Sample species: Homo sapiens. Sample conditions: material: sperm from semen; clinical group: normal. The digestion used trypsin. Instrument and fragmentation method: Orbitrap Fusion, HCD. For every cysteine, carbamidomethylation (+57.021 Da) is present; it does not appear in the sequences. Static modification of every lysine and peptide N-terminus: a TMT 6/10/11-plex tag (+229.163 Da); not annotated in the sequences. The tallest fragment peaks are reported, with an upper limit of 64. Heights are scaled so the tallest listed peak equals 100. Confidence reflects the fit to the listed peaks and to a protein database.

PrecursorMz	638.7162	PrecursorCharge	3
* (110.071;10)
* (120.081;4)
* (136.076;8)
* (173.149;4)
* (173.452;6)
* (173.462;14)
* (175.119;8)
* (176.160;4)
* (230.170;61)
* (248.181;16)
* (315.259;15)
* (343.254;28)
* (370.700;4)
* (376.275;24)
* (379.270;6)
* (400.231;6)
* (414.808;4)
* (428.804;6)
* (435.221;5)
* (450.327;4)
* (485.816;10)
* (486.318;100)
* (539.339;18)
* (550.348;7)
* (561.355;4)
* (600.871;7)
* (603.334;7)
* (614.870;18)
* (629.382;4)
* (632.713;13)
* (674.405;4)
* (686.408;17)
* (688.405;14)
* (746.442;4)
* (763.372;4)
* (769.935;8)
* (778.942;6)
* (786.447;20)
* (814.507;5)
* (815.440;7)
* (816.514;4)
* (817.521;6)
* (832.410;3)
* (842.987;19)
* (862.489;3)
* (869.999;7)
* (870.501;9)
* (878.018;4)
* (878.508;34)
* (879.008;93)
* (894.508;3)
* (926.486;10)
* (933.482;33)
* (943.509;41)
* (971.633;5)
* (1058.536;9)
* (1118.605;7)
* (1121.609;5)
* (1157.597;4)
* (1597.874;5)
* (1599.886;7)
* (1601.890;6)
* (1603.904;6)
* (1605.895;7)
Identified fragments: 376.275: y1; 539.339: y2; 686.408: y3; 943.509: y5; 1058.536: y6; 1157.597: y7; 786.447: y9++; 343.254: b1; 379.270: b3++; 428.804: b4++; 971.633: b5; 486.318: b5++; 550.348: b6++; 614.870: b7++; 688.405: b8++; 769.935: b9++; 926.486: y5-NH3; 315.259: a1; 632.713: parent-H2O+++; 629.382: internal GKVD; 120.081: imm(F); 136.076: imm(Y); 230.170: whole tag
Suggested sequence: LGKVDQEFYK [0.99]
Elemental formula: C81[13C]12H147N16[15N]3O23
Theoretical neutral mass: 1913.1231 Da
Error: +1.9 ppm
Backbone bonds with an ion: 8 of 9
Source protein: EF-hand domain-containing family member C2 (EFHC2, Q5JST6)
Residues: 325-334
Neutral mass: 1913.127 Da